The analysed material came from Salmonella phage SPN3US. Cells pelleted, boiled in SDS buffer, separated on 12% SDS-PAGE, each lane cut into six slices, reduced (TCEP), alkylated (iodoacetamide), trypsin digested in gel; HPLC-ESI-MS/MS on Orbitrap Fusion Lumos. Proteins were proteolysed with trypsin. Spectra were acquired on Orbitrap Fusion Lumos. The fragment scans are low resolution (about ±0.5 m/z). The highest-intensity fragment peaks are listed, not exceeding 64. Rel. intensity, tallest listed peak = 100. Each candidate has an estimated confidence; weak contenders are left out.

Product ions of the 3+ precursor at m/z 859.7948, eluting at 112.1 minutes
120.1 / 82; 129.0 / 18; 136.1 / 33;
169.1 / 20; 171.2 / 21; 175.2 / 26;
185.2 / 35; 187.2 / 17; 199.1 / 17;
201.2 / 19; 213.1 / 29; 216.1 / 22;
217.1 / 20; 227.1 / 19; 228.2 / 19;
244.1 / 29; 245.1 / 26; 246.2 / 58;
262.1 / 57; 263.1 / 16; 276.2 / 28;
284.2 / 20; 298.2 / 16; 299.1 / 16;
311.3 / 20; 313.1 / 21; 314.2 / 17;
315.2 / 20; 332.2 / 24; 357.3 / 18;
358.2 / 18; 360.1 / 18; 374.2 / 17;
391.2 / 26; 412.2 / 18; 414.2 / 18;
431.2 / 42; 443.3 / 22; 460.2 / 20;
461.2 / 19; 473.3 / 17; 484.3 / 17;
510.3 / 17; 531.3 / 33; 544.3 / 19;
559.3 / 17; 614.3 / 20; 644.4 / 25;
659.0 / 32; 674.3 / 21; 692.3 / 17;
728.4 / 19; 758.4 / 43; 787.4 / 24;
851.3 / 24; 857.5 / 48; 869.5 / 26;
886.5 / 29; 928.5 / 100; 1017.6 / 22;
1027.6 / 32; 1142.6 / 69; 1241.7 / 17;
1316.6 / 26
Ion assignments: {"332.2": "y3", "431.2": "y4", "544.3": "y5", "787.4": "y7", "886.5": "y8", "1316.6": "y12", "659.0": "y12^2+", "216.1": "b2", "473.3": "b5", "129.0": "y1-H2O", "187.2": "y2-NH3", "315.2": "y3-NH3", "414.2": "y4-NH3", "199.1": "b2-NH3", "728.4": "b14-H2O^2+", "358.2": "a4", "869.5": "b9-H2O or y8-NH3", "1017.6": "b19^2+ or b10-NH3", "120.1": "imm. F"}
ID: NTLGSTLTVFQVPDFAVNELVQGK
Confidence in the match: highly likely
Modified residues: none | Chemical formula: C116H185N29O37 | Mass error: +5.4 ppm | Bonds covered: 8 of 23 | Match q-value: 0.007 | Neutral mass: 2576.363 Da | Residues the ladder does not order: N1-T2, L3-S5, T6-V12, P13-A16, N18-E19, Q22-K24